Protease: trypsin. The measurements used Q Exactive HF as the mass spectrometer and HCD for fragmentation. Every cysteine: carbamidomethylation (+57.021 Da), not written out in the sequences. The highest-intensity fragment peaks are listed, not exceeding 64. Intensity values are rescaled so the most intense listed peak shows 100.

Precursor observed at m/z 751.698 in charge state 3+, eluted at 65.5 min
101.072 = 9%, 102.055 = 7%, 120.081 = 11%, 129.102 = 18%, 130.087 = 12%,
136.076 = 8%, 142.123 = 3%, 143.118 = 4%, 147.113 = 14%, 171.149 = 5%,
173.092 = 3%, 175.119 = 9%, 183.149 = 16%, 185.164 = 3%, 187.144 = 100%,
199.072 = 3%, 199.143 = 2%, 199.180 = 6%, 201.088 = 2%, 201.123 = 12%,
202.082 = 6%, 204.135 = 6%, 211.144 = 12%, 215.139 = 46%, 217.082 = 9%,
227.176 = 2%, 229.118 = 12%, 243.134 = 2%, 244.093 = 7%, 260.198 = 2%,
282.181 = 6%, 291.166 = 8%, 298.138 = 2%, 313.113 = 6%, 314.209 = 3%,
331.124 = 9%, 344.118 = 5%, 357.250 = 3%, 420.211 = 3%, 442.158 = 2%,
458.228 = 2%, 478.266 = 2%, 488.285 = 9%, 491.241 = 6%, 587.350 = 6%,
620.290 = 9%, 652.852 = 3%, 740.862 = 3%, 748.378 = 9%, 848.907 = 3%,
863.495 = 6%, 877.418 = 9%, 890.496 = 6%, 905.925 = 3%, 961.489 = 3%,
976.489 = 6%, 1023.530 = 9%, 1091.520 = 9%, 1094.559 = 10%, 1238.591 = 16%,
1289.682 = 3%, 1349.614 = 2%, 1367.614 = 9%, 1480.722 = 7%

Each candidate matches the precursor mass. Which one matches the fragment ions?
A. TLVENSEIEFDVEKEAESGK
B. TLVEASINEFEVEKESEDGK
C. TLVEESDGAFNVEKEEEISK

Answer: A, TLVENSEIEFDVEKEAESGK.

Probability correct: 0.99
Ion assignments: imm. E = 102.055, imm. F = 120.081, y1-H2O = 129.102, y1-NH3 = 130.087, y1 = 147.113, int EA-CO = 173.092, a2 = 187.144, int SE-H2O = 199.072, int EA = 201.088, int VE-CO = 201.123, int NS = 202.082, y2 = 204.135, b2 = 215.139, int SE = 217.082, int VE = 229.118, int EI = 243.134, int EN = 244.093, y3 = 291.166, int ENS-H2O = 313.113, b3 = 314.209, int ENS = 331.124, y4 = 420.211, int EKEA = 458.228, y5 = 491.241, y6 = 620.290, y13(2+) = 740.862, y7 = 748.378, y15(2+) = 848.907, y8 = 877.418, y16(2+) = 905.925, y9 = 976.489, y10 = 1091.520, y11 = 1238.591, y12-H2O = 1349.614, y12 = 1367.614, y13 = 1480.722